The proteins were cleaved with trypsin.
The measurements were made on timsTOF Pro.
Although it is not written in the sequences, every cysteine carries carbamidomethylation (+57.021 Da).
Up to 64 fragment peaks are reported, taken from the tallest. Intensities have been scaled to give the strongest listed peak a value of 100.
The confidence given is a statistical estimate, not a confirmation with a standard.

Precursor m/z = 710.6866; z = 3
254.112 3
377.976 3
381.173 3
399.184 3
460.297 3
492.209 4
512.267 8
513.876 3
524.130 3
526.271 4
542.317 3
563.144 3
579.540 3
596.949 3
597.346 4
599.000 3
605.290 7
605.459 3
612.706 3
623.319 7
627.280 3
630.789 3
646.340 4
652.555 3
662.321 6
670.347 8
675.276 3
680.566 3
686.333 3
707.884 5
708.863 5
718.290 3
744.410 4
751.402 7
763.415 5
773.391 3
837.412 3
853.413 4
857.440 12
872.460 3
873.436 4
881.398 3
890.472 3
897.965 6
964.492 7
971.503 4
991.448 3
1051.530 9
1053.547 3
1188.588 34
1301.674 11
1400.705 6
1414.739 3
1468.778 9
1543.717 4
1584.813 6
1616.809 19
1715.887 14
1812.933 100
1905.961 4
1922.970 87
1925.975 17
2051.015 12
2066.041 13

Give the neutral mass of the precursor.
2129.038 Da. Working: subtract the proton mass 1.00728 from the m/z, then multiply by 3.

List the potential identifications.
1) [+42.0106]-M[+15.9949]QPVDSLLHSGYFHATLR (99%)

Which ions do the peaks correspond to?
1812.933 y16
1922.970 y17-H2O
1188.588 y10
1616.809 y14
1715.887 y15
1301.674 y11
1051.530 y9
512.267 PVDSL internal
751.402 y13++
964.492 y8
897.965 y16-H2O++
707.884 y12++
597.346 y5
744.410 y6
526.271 y9++
1414.739 y12
254.112 b2-CH4SO
399.184 PVDS internal

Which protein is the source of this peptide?
Delta-aminolevulinic acid dehydratase (A0A8C7W4C7, Oncorhynchus mykiss), residues 22 to 39; the same sequence is also encoded elsewhere (other genes: 8).

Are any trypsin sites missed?
No missed sites.

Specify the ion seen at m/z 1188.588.
The ion observed at m/z 1188.588 is y10. It represents the last 10 residues (HSGYFHATLR), charge 1+.

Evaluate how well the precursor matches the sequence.
Using the theoretical m/z of 710.6861, one obtains an error of +0.7 ppm.